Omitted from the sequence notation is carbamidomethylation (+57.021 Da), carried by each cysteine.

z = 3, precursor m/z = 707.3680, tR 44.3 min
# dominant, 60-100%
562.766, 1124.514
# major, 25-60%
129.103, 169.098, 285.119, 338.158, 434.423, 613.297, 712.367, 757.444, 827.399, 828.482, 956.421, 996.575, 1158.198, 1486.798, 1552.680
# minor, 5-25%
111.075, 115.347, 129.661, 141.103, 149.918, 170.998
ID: VKESSIIAPAPAEDVDT[Formyl]PPR [35%]
Precursor neutral mass: 2119.082 Da
Matched peaks:
y10++	562.766
y10+	1124.514
b8+	828.482
y7+	827.399
y5+	613.297
b7+	757.444
b10+	996.575
y6+	712.367
y8+	956.421
internal AP	169.098
internal AP-CO	141.103

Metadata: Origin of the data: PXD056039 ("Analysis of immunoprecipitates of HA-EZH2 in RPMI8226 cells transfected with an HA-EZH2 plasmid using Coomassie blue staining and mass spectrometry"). Organism(s): Homo sapiens. The study seeks proteins that interact with EZH2 in the multiple myeloma cell line RPMI8226. Cells transfected with HA-tagged EZH2 were immunoprecipitated with an anti-HA antibody, the precipitate separated by SDS-PAGE, and stained bands analysed by LC-MS/MS; the two runs appear to be search results for bands containing EZH2 and AP2alpha. Sample details: strain: RPMI8226; material: myeloma cell line immunoprecipitate; genotype: transfected with HA-EZH2 plasmid; treatment: anti-HA immunoprecipitation (bait HA-EZH2); extract: anti-HA immunoprecipitate, SDS-PAGE gel band, trypsin digest. Enzymatic digestion was performed using trypsin. Instrument used: LTQ Orbitrap. Fragmentation used: HCD.